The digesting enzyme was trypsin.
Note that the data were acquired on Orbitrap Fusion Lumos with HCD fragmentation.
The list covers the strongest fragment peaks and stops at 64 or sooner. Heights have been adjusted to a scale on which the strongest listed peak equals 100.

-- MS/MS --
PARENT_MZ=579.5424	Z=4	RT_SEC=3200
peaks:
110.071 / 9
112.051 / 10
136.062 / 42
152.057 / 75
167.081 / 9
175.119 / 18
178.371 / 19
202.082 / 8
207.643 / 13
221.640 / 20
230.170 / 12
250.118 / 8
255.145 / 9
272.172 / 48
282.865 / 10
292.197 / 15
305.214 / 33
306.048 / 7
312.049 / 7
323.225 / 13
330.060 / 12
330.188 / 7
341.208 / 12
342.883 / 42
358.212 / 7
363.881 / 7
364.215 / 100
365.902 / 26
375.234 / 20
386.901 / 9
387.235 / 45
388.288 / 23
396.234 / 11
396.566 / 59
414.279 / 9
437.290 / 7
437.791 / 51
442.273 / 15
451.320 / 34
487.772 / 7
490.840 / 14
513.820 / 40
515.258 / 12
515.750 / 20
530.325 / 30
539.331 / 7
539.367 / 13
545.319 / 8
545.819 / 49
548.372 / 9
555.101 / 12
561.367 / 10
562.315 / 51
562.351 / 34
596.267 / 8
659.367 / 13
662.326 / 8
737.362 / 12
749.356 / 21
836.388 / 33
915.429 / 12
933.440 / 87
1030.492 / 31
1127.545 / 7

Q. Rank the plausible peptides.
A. [+304.2071]-HK[+304.2071]M[+15.9949]S[+79.9663]PPPSSFNEPR
Conf.: 99%

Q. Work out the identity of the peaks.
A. 175.12 [y1+], 272.17 [y2+], 515.26 [y4+], 662.33 [y5+], 749.36 [y6+], 836.39 [y7+], 933.44 [y8+], 1030.49 [y9+], 515.75 [y9++], 1127.55 [y10+], 442.27 [b1+], 221.64 [b1++], 437.79 [b2++], 292.20 [b2+++], 341.21 [b3+++], 255.15 [y2-NH3+], 915.43 [y8-H2O+], 545.82 [b4-H3PO4++], 414.28 [a1+], 110.07 [imm H], 305.21 [intact tag]

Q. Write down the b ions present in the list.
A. b1, b2 and b3.

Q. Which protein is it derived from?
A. Ribonucleoprotein PTB-binding 1 (Raver1, Q9CW46), residues 623 to 636; it is shared, with other genes numbering 1.